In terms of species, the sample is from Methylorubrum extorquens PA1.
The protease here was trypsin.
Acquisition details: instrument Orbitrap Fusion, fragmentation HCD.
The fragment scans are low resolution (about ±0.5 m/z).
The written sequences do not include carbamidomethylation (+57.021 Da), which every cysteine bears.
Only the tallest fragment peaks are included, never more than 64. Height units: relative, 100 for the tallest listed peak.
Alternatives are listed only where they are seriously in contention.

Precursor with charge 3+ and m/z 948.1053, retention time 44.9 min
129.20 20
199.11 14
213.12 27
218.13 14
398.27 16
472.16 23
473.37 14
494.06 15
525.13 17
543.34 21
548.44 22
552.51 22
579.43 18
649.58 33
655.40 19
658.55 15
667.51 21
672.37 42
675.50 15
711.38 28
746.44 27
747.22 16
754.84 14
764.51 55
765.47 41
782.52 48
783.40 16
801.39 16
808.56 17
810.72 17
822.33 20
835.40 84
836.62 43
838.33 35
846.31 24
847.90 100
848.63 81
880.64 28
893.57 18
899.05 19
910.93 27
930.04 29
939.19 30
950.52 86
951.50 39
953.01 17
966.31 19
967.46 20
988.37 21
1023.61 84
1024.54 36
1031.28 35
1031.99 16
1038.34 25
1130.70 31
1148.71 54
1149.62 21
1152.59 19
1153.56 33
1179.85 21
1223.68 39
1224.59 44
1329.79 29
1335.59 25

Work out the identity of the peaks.
mz,ion
129.20,y(1)-18
218.13,y(2)
398.27,b(4)
548.44,y(6)
579.43,b(7)-18
649.58,y(7)
711.38,b(9)
746.44,b(17)^2 or y(8)-18
764.51,y(8)
782.52,b(10)
783.40,b(10)+i
810.72,b(18)^2
835.40,y(9)
846.31,b(19)^2
847.90,y(17)^2
930.04,b(21)-18^2
939.19,b(21)^2
950.52,b(12)
951.50,b(12)+i
1023.61,y(11)
1024.54,y(11)+i
1031.28,y(21)^2
1130.70,b(14)-18
1148.71,b(14)
1149.62,b(14)+i
1152.59,y(12)
1223.68,y(13)

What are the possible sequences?
  GKPDGAAGGAPAPTPDMQAEGMADTSAATAK - almost certain